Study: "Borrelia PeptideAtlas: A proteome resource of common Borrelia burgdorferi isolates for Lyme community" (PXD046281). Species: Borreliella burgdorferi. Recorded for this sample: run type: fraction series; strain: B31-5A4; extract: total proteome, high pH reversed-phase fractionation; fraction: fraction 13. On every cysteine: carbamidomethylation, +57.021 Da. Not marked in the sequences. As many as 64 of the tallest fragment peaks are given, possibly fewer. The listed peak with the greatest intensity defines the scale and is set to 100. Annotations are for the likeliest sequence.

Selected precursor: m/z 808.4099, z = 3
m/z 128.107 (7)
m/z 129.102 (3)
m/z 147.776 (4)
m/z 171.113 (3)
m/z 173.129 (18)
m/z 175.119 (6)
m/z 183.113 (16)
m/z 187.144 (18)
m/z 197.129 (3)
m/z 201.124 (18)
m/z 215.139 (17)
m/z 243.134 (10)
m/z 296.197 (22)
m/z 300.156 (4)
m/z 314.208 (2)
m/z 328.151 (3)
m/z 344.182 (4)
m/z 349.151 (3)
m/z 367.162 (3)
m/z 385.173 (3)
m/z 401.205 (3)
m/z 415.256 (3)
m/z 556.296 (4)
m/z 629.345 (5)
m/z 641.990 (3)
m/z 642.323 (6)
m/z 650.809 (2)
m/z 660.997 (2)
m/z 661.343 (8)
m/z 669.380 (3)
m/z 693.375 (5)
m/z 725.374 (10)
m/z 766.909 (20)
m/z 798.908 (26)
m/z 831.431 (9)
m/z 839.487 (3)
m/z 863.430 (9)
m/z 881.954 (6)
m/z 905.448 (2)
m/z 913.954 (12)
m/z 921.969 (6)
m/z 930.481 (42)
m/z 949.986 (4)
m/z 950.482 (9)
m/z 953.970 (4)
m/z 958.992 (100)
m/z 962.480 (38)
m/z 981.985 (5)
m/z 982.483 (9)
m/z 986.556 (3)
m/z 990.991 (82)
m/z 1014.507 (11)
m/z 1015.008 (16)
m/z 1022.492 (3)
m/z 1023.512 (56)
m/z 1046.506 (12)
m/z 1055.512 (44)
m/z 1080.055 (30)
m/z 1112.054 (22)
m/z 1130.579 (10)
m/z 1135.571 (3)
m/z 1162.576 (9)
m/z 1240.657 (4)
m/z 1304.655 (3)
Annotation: y1 +R 175.119 | y11²⁺ 661.343 | y12²⁺ +Q 725.374 | y13²⁺ +F 798.908 | y14²⁺ +E 863.430 | y15²⁺ +T 913.954 | y16²⁺ +P 962.480 | y17²⁺ +G 990.991 | y18²⁺ +E 1055.512 | y19²⁺ +L 1112.054 | y20²⁺ +T 1162.576 | b2 +VT 201.124 | b3 +L 314.208 | y4-NH3 556.296 | y5-NH3 669.380 | y7-NH3 839.487 | y8-NH3 986.556 | y11-NH3 1304.655 | y11-CH4SO²⁺ 629.345 | y12-CH4SO²⁺ 693.375 | y13-CH4SO²⁺ 766.909 | y14-CH4SO²⁺ 831.431 | y15-CH4SO²⁺ 881.954 | y15-NH3²⁺ 905.448 | y16-CH4SO²⁺ 930.481 | y16-NH3²⁺ 953.970 | y17-CH4SO²⁺ 958.992 | y17-H2O²⁺ 981.985 | y17-NH3²⁺ 982.483 | y18-CH4SO²⁺ 1023.512 | y18-H2O²⁺ 1046.506 | y19-CH4SO²⁺ 1080.055 | y20-CH4SO²⁺ 1130.579 | b2-H2O 183.113 | b3-H2O 296.197 | a2 173.129 | int GL 171.113 | int TL-CO 187.144 | int TL-H2O 197.129 | int TL 215.139 | int LE 243.134 | int LEG 300.156 | int PTE 328.151 | int TLE 344.182 | int EGPT 385.173 | int TLEG 401.205
Plausible peptides:
1. VTLEGPTEFQGNM(+15.99)FGLLNQRR	confident, 99%
Modifications: oxidation on M13
Formula: C105H167N31O33S
Monoisotopic mass: 2422.2063 Da
Precursor mass error: +0.6 ppm
Cleavages seen: 11 of 20
Residues the ladder does not order: G11-R20